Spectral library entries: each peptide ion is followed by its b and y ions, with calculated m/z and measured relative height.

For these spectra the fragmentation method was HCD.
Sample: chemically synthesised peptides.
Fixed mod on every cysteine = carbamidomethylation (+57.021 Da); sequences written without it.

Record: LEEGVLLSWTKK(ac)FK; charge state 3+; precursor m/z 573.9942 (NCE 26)
<pre>
147.113 (1%) = y1
243.134 (25%) = b2
294.181 (1%) = y2
372.177 (3%) = b3
464.287 (2%) = y3
483.774 (4%) = y7^2+
528.266 (1%) = b5
540.316 (6%) = y8^2+
592.382 (1%) = y4
596.858 (15%) = y9^2+
646.392 (4%) = y10^2+
674.903 (27%) = y11^2+
693.429 (3%) = y5
739.424 (100%) = y12^2+
803.946 (40%) = y13^2+
879.509 (4%) = y6
966.541 (12%) = y7
1079.625 (6%) = y8
1192.709 (3%) = y9
</pre>

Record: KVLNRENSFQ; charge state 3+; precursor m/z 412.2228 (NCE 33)
<pre>
147.076 (100%) = y1
228.171 (6%) = b2
294.145 (5%) = y2
306.203 (1%) = b5^2+
341.255 (3%) = b3
370.724 (6%) = b6^2+
427.746 (32%) = b7^2+
471.262 (59%) = b8^2+
544.796 (18%) = b9^2+
611.399 (1%) = b5
740.441 (3%) = b6
854.484 (4%) = b7
941.516 (8%) = b8
</pre>

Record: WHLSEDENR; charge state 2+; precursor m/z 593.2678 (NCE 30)
<pre>
175.119 (3%) = y1
289.162 (11%) = y2
324.146 (73%) = b2
418.204 (11%) = y3
437.230 (19%) = b3
500.228 (57%) = y8^2+
533.231 (6%) = y4
662.274 (5%) = y5
749.306 (54%) = y6
768.331 (1%) = b6
862.390 (100%) = y7
897.374 (1%) = b7
999.449 (7%) = y8
</pre>

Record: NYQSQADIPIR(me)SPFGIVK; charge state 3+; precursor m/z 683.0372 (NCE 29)
<pre>
147.113 (5%) = y1
246.181 (6%) = y2
278.114 (14%) = b2
406.172 (14%) = b3
493.204 (2%) = b4
564.350 (14%) = y10^2+
620.892 (28%) = y11^2+
678.406 (17%) = y12^2+
713.924 (28%) = y13^2+
747.440 (1%) = y7
777.954 (19%) = y14^2+
821.470 (100%) = y15^2+
885.499 (66%) = y16^2+
967.031 (2%) = y17^2+
1127.693 (9%) = y10
1240.778 (2%) = y11
</pre>

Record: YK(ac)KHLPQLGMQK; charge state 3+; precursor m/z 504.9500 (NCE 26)
<pre>
136.075 (52%) = Y immonium
147.113 (51%) = y1
275.171 (3%) = y2
334.176 (16%) = b2
356.711 (32%) = b5^2+
401.218 (100%) = y7^2+
405.237 (6%) = b6^2+
457.760 (9%) = y8^2+
463.233 (20%) = y4
469.266 (11%) = b7^2+
525.808 (12%) = b8^2+
526.289 (7%) = y9^2+
554.319 (8%) = b9^2+
576.317 (24%) = y5
590.337 (30%) = y10^2+
599.330 (7%) = b4
619.839 (27%) = b10^2+
675.390 (23%) = y11^2+
683.869 (20%) = b11^2+
704.376 (11%) = y6
712.414 (39%) = b5
801.429 (42%) = y7
914.513 (3%) = y8
</pre>

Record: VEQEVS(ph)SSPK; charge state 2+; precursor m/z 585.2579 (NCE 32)
<pre>
147.113 (21%) = y1
229.118 (100%) = b2
244.166 (63%) = y2
331.198 (22%) = y3
342.652 (10%) = y6^2+
357.177 (29%) = b3
418.230 (17%) = y4
471.202 (18%) = y8^2+
486.219 (21%) = b4
535.724 (15%) = y9^2+
585.228 (36%) = y5
684.296 (16%) = y6
813.339 (16%) = y7
1070.440 (10%) = y9
</pre>

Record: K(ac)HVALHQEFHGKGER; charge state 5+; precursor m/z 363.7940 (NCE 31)
<pre>
175.119 (36%) = y1
273.653 (17%) = y5^2+
308.172 (35%) = b2
342.183 (53%) = y6^2+
361.183 (74%) = y3
408.867 (59%) = y10^3+
415.717 (11%) = y7^2+
446.562 (7%) = y11^3+
470.241 (17%) = y12^3+
478.277 (4%) = b4
480.238 (14%) = y8^2+
489.278 (25%) = y4
503.264 (11%) = y13^3+
544.268 (14%) = y9^2+
546.299 (100%) = y5
612.797 (33%) = y10^2+
669.339 (5%) = y11^2+
683.358 (21%) = y6
704.858 (8%) = y12^2+
830.427 (19%) = y7
959.469 (13%) = y8
1087.528 (16%) = y9
</pre>

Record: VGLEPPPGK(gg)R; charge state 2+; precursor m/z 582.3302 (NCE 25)
<pre>
175.119 (2%) = y1
270.181 (13%) = b3
334.696 (5%) = y5^2+
383.222 (96%) = y6^2+
399.224 (29%) = b4
447.743 (3%) = y7^2+
496.277 (4%) = b5
504.285 (1%) = y8^2+
532.796 (3%) = y9^2+
571.331 (5%) = y4
668.384 (15%) = y5
765.437 (100%) = y6
894.479 (6%) = y7
</pre>

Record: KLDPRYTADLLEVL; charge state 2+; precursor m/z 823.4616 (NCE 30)
<pre>
132.102 (5%) = y1
231.170 (14%) = y2
242.186 (2%) = b2
357.213 (37%) = b3
360.213 (3%) = y3
530.775 (14%) = b9^2+
587.317 (28%) = b10^2+
643.859 (39%) = b11^2+
708.380 (100%) = b12^2+
757.914 (38%) = b13^2+
945.515 (1%) = b8
1060.542 (11%) = b9
1173.626 (7%) = b10
1286.710 (6%) = b11
1289.710 (14%) = y11
1415.753 (6%) = b12
</pre>

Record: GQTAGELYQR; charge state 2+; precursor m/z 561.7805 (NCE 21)
<pre>
175.119 (10%) = y1
186.087 (85%) = b2
287.135 (37%) = b3
303.178 (12%) = y2
358.172 (19%) = b4
415.194 (4%) = b5
466.241 (30%) = y3
469.241 (39%) = y8^2+
533.270 (3%) = y9^2+
579.325 (28%) = y4
657.320 (7%) = b7
708.367 (13%) = y5
765.389 (88%) = y6
820.384 (4%) = b8
836.426 (63%) = y7
937.474 (100%) = y8
948.442 (4%) = b9
</pre>

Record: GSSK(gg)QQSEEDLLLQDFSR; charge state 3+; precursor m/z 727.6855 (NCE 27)
<pre>
145.061 (2%) = b2
175.119 (4%) = y1
262.151 (6%) = y2
326.656 (4%) = y5^2+
383.198 (7%) = y6^2+
409.219 (16%) = y3
439.740 (2%) = y7^2+
473.715 (1%) = b8^2+
474.231 (5%) = b4
524.246 (33%) = y4
538.236 (1%) = b9^2+
595.750 (16%) = b10^2+
602.289 (8%) = b5
652.305 (89%) = y5
708.834 (7%) = b12^2+
730.348 (14%) = b6
765.389 (100%) = y6
817.380 (3%) = b7
854.413 (1%) = y14^2+
878.473 (40%) = y7
946.422 (4%) = b8
991.557 (6%) = y8
1018.998 (1%) = y16^2+
1075.465 (2%) = b9
1106.584 (7%) = y9
1190.492 (9%) = b10
1235.627 (4%) = y10
1303.576 (11%) = b11
1416.660 (6%) = b12
</pre>

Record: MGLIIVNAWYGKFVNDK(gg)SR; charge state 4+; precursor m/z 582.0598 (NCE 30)
<pre>
175.119 (3%) = y1
189.069 (12%) = b2
262.151 (5%) = y2
302.153 (26%) = b3
415.237 (20%) = b4
443.230 (2%) = y10^3+
504.289 (13%) = y3
505.256 (3%) = y11^3+
528.321 (16%) = b5
554.299 (10%) = y8^2+
582.810 (76%) = y9^2+
619.316 (9%) = y4
627.390 (8%) = b6
664.341 (100%) = y10^2+
733.359 (22%) = y5
741.433 (5%) = b7
757.381 (47%) = y11^2+
792.900 (23%) = y12^2+
812.470 (6%) = b8
832.427 (15%) = y6
849.921 (38%) = y13^2+
899.455 (20%) = y14^2+
955.997 (10%) = y15^2+
979.496 (20%) = y7
1012.539 (5%) = y16^2+
1164.612 (7%) = y9
</pre>

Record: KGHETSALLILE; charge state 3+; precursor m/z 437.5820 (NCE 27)
<pre>
148.060 (100%) = y1
261.145 (49%) = y2
356.175 (4%) = b7^2+
412.717 (39%) = b8^2+
452.225 (1%) = b4
469.259 (76%) = b9^2+
525.801 (14%) = b10^2+
711.342 (5%) = b7
824.426 (33%) = b8
937.510 (56%) = b9
1050.594 (13%) = b10
</pre>